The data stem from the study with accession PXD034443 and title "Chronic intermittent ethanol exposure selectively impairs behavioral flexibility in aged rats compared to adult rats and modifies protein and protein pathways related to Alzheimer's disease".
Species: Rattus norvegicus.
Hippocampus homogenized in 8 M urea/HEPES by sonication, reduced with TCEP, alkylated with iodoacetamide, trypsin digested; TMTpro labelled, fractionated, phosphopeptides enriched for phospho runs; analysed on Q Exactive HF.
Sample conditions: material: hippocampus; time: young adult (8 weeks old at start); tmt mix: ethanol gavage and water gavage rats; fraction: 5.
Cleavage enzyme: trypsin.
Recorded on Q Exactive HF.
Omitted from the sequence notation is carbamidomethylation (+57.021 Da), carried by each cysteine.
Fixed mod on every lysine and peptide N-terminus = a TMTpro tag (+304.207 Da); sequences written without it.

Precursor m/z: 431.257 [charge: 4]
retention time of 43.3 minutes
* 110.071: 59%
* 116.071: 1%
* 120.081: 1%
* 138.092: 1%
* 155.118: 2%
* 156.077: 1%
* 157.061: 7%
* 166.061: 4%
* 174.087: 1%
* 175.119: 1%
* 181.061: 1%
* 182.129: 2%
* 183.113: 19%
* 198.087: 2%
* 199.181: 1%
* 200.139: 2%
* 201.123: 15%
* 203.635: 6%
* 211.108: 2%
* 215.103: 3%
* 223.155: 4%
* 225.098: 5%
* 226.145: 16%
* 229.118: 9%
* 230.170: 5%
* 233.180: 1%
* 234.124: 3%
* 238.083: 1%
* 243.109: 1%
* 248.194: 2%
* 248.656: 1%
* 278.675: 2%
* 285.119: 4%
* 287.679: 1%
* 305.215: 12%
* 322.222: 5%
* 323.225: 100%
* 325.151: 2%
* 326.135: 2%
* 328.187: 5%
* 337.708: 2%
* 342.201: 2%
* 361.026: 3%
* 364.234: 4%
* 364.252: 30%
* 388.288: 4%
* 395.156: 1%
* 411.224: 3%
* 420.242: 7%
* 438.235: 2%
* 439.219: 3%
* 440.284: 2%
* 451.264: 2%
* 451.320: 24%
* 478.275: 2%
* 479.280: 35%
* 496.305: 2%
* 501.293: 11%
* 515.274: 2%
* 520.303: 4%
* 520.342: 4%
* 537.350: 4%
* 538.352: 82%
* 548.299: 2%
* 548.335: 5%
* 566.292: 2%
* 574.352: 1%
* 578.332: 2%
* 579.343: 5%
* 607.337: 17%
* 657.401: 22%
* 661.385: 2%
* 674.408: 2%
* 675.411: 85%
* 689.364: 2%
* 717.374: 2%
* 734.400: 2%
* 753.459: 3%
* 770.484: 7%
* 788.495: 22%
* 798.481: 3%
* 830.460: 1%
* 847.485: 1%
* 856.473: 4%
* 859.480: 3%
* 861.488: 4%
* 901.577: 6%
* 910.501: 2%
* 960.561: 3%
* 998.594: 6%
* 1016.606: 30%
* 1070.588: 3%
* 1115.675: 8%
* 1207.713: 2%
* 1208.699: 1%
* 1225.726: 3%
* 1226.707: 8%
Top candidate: SSQVDILHSK [0.99]
Modifications: only the fixed ones | Theoretical neutral mass: 1720.9969 Da | Intensity explained: 62% | Species: Rattus norvegicus | Neutral mass: 1720.999 Da | Order taken from the database: S1-S2
Fragment assignments:
- 110.07: imm H
- 201.12: internal DI-28
- 215.10: internal VD
- 225.10: internal HS
- 229.12: internal DI
- 305.22: whole tag
- 328.19: internal VDI
- 342.20: internal DIL
- 364.23: internal ILH
- 364.25: a1
- 451.26: internal ILHS
- 451.32: y1
- 479.28: b2
- 520.34: y2-18
- 538.35: y2
- 579.34: a3
- 607.34: b3
- 657.40: y3-18
- 675.41: y3
- 770.48: y4-18
- 788.50: y4
- 901.58: y5
- 998.59: y6-18
- 1016.61: y6
- 1115.68: y7
- 1225.73: y8-18
- 1226.71: y8-17